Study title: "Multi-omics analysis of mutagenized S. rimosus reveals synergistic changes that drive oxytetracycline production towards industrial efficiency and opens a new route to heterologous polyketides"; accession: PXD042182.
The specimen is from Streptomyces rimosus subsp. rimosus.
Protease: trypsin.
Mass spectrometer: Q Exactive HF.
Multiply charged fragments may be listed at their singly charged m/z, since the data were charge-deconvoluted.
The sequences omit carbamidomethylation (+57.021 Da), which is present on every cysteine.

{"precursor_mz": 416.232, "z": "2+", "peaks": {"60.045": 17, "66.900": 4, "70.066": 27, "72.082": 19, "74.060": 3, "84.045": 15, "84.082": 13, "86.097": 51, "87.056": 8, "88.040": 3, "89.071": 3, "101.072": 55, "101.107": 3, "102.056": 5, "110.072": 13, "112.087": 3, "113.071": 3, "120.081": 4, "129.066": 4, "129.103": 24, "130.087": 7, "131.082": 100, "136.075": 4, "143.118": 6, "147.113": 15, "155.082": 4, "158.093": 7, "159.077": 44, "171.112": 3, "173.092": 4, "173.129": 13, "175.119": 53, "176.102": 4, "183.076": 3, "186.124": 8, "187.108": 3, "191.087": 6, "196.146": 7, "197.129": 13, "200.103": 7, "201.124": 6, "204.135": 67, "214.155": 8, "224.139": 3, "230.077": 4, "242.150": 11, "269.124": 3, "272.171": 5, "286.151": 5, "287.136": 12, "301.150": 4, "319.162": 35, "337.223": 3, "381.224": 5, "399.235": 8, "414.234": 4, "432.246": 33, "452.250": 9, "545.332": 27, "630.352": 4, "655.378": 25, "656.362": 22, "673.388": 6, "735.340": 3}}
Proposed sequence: SAQILDGK
Confidence: firm, 99%
Runners-up: none
Calculated monoisotopic mass: 830.4498 Da | Intensity explained: 69% | Cleavages seen: 6 of 7 | Precursor neutral mass: 830.449 Da
Peak assignments: 147.113 (y1), 204.135 (y2), 319.162 (y3), 432.246 (y4), 545.332 (y5), 673.388 (y6), 159.077 (b2), 287.136 (b3), 129.103 (y1-H2O), 130.087 (y1-NH3), 186.124 (y2-H2O), 187.108 (y2-NH3), 301.150 (y3-H2O), 414.234 (y4-H2O), 655.378 (y6-H2O), 656.362 (y6-NH3), 269.124 (b3-H2O), 60.045 (a1), 131.082 (a2), 200.103 (int. AQ), 214.155 (int. QI-CO), 242.150 (int. QI), 84.045 (imm. Q-NH3), 84.082 (imm. K-NH3), 86.097 (imm. L/I), 88.040 (imm. D), 101.072 (imm. Q), 101.107 (imm. K)